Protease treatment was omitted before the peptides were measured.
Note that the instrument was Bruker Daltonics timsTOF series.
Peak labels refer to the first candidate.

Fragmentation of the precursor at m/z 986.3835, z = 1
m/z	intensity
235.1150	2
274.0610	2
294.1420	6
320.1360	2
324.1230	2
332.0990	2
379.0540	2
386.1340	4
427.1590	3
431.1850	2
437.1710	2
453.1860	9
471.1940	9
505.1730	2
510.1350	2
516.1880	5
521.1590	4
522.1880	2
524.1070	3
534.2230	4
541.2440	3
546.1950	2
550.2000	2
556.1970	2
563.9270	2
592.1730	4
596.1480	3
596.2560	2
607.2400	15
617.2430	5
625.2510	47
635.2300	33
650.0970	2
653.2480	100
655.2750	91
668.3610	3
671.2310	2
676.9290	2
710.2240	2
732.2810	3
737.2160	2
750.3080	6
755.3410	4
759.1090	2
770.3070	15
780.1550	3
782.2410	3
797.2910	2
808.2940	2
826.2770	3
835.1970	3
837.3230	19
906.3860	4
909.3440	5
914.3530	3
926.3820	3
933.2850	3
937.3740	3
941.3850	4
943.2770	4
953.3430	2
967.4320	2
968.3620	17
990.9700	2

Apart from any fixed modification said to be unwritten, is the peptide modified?
The answer is no.

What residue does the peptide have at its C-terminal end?
Methionine, symbol M.

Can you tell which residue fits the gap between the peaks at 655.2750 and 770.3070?
Difference 115.0320, in line with aspartate (D) (residue mass 115.0269).

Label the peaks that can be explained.
| m/z | ion |
|---|---|
| 653.2480 | b6 |
| 655.2750 | y6 |
| 625.2510 | a6 |
| 635.2300 | b6-H2O |
| 837.3230 | b8 |
| 968.3620 | precursor-H2O |
| 770.3070 | y7 |
| 471.1940 | y4 |
| 453.1860 | y4-H2O |
| 750.3080 | b7 |
| 516.1880 | b5 |
| 732.2810 | b7-H2O |
| 437.1710 | int. DPSH |
| 235.1150 | int. HP |
| 332.0990 | b3 |

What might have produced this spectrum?
SEDPSHPSM (secure)